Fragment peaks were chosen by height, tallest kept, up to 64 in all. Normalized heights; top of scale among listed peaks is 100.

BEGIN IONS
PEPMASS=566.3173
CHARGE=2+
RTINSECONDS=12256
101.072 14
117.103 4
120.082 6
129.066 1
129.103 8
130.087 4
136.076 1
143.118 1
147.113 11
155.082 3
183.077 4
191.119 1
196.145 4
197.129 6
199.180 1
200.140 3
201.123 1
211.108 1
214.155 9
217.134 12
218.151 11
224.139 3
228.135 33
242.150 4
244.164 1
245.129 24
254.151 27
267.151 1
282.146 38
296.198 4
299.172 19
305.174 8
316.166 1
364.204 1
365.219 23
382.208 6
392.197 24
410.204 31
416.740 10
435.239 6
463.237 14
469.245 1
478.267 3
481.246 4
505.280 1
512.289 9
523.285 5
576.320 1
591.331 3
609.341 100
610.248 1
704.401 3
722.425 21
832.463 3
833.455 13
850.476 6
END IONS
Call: (-17.03)-QAVQIPFFAK
Confidence: 0.99
Modified residues: cyclisation to pyroglutamate on the N-terminus | Calculated mass: 1130.6124 Da | Precursor mass error: +6.7 ppm | Intensity explained: 88% | Protein's organism: Homo sapiens
Peak annotations:
| m/z | ion |
|---|---|
| 609.341 | y5 |
| 282.146 | b3 |
| 228.135 | internal VQ |
| 410.204 | b4 |
| 254.151 | a3 |
| 392.197 | b4-H2O |
| 245.129 | internal PF |
| 365.219 | y3 |
| 722.425 | y6 |
| 299.172 | internal AVQ |
| 101.072 | imm(Q) |
| 463.237 | internal PFFA |
| 833.455 | y7-NH3 |
| 217.134 | internal PF-CO |
| 218.151 | y2 |
| 147.113 | y1 |
| 512.289 | y4 |
| 214.155 | internal QI-CO |
| 305.174 | y5 2+ |
| 129.103 | y1-H2O |
| 382.208 | a4 |
| 120.082 | imm(F) |
| 850.476 | y7 |
| 523.285 | b5 |
| 183.077 | b2 |
| 130.087 | y1-NH3 |
| 242.150 | internal QI |
| 155.082 | a2 |
| 200.140 | y2-H2O |
| 201.123 | y2-NH3 |
| 505.280 | b5-H2O |

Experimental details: Species of origin: Homo sapiens. Recorded for this sample: method: Q Exactive, LC-MS/MS. The proteins had been digested by trypsin. Peptide fragmentation: HCD.